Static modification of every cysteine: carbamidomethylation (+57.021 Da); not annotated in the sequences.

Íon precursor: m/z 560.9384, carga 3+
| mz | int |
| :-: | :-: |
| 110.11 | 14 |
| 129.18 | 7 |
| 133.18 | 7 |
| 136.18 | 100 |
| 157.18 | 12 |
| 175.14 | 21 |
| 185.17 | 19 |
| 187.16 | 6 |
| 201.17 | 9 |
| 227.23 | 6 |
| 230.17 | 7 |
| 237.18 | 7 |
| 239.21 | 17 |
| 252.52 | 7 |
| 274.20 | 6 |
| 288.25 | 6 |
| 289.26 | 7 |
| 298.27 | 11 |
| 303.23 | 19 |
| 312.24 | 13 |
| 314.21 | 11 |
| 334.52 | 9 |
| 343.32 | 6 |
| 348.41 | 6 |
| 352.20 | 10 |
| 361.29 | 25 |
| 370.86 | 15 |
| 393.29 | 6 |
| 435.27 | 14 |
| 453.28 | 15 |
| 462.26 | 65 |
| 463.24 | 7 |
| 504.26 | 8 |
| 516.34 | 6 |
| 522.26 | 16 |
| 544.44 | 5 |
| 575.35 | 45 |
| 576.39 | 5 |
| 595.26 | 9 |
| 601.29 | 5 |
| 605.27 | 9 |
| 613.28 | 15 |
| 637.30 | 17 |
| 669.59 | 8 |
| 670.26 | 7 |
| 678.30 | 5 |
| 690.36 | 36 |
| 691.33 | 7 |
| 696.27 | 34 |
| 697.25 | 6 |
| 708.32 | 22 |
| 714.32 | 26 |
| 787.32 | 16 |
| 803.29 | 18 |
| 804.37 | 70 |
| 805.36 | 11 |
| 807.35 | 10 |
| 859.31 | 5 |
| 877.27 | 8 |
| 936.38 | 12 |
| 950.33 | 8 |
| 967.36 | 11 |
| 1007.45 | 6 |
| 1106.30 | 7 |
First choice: HTLTCTYNDLTSVR
Confidence: 99%
PTMs: only the fixed ones
Monoisotopic mass: 1679.7937 Da
Backbone bonds with an ion: 12 of 13
Observed mass: 1679.793 Da
Assigned peaks: imm Y 136.18, y7 804.37, y4 462.26, y5 575.35, y6 690.36, b6-H2O 696.27, b6 714.32, y3 361.29, y1 175.14, b2 239.21, b5 613.28, b4 453.28, b4-H2O 435.27, imm H 110.11, y1-H2O 157.18, y7 M+1 805.36, y8 967.36, b3 352.20, b5-H2O 595.26, b7 877.27, y4 M+1 463.24, y6 M+1 691.33, y5^2 288.25, b6-H2O M+1 697.25, b4^2 227.23, y2 274.20, b10-H2O^2 601.29, y5 M+1 576.39, b7-H2O 859.31

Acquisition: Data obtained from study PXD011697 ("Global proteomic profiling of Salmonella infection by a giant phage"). Sample from Salmonella phage SPN3US. The sample: material: cells; medium: M9CA medium with glucose. Digested with trypsin. Mass spectrometer used: Orbitrap Fusion Lumos. Fragment masses are of low resolution, good to about 0.5 m/z.